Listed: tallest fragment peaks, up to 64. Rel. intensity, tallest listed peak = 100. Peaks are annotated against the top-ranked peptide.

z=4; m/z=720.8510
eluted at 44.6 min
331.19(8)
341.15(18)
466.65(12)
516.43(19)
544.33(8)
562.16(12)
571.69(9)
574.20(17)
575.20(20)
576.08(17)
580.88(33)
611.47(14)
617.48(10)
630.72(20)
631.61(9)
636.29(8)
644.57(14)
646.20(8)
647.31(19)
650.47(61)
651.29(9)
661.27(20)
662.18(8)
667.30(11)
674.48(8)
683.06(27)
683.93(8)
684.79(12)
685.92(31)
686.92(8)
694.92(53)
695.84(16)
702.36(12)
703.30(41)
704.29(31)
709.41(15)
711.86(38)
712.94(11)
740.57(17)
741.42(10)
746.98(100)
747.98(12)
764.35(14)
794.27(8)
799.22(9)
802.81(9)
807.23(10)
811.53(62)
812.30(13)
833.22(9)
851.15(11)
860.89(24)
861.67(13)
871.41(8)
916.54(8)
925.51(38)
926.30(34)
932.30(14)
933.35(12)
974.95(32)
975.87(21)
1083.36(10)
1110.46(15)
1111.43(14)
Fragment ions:
m/z 647.31: y11^2+
m/z 683.06: y12^2+
m/z 746.98: y14^2+
m/z 811.53: y15^2+
m/z 860.89: y16^2+
m/z 925.51: y17^2+
m/z 617.48: y17^3+
m/z 974.95: y18^2+
m/z 650.47: y18^3+
m/z 1110.46: y21^2+
m/z 562.16: b4
m/z 661.27: b5
m/z 331.19: b5^2+
m/z 833.22: b7
m/z 516.43: b9^2+
m/z 580.88: b10^2+
m/z 694.92: b12^2+
m/z 794.27: b15^2+
m/z 544.33: b4-H2O
m/z 702.36: y6-H2O or y20^3+
m/z 932.30: b8 or y8-NH3
m/z 662.18: b5 iso1
Shortlist:
1. RYEIVN(+0.98)GVVEVEGAANETTKEEGEEK (prob. 95%)
Mods: deamidation on N6; Calculated mass: 2879.3672 Da; Mass error: +2.7 ppm; Bonds covered: 10 of 25; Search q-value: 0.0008; Residues whose order the peaks leave open: R1-I4, N6-G7, G13-A14, N16-K26

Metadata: The proteins had been digested by trypsin. Fragment ions were generated by CID. Fragment tolerance: 0.5 m/z.